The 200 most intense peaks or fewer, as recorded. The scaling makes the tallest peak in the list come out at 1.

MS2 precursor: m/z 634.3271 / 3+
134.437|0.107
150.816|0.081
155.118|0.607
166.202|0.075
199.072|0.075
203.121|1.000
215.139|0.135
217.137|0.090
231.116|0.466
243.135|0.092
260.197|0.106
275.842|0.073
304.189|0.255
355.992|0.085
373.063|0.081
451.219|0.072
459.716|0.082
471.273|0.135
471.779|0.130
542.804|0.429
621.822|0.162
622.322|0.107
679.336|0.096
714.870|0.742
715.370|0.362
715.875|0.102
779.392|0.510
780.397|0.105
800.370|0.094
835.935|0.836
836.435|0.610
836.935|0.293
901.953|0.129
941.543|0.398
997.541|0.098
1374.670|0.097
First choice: VMLESVGEDPEREGLLK
P(correct): 90%
Chemical formula: C81H137N21O29S
Calculated mass: 1899.9612 Da
Mass error: -0.9 ppm
Bonds covered: 6 of 16
From protein: GTP cyclohydrolase 1 (folE, Q55759)
Position in protein: 56-72
Species: Synechocystis sp.
Neutral mass: 1899.959 Da
Stretches of unproven order: V1-M2, S5-V6, G7-D9, P10-L15, L16-K17
Matched peaks:
203.121 a2
215.139 internal-LE-28
231.116 b2
243.135 internal-LE
260.197 y2
471.273 y8^2
471.779 y8^2 M+1
621.822 y11^2
622.322 y11^2 M+1
714.870 y13^2
715.370 y13^2 M+1
715.875 y13^2 M+2
779.392 y14^2
835.935 y15^2
836.435 y15^2 M+1
836.935 y15^2 M+2
941.543 y8

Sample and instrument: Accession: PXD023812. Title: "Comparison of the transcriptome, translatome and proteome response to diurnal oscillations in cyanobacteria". Material from Synechocystis sp. PCC 6803 substr. GT-I was analysed. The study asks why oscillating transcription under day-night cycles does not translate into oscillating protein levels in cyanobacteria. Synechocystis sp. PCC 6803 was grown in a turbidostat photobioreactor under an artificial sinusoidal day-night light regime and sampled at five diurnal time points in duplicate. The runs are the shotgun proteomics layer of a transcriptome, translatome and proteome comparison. Sample details: strain: PCC 6803 substrain GT-I; material: cells; medium: BG-11; setting: turbidostat photobioreactor, artificial day-night light regime, 7% CO2. Cleavage enzyme: trypsin. How were the spectra acquired? On Q Exactive HF, using HCD.